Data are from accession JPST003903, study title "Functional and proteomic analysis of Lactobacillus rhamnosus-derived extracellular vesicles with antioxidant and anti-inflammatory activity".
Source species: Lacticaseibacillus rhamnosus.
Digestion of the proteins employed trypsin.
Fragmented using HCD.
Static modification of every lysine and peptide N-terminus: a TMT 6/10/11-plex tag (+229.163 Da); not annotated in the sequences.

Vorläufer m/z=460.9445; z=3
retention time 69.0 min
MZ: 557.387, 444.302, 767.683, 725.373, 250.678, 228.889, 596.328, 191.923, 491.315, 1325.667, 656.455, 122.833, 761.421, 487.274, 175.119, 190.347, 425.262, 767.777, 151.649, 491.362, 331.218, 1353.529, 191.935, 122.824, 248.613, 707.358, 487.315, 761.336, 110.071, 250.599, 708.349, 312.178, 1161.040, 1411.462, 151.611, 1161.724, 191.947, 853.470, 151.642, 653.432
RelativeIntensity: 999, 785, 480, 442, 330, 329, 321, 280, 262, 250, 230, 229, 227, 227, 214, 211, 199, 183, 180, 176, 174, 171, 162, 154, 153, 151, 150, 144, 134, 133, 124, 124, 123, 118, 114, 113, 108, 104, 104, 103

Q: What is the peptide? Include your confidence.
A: TLLVEGNLHR
Certainty: 0.99

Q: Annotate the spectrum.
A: 110.071: immonium H, 175.119: y1, 312.178: y2, 331.218: b1, 425.262: y3, 444.302: b2, 557.387: b3, 596.328: y5, 656.455: b4, 707.358: y6-H2O, 708.349: y6-NH3, 725.373: y6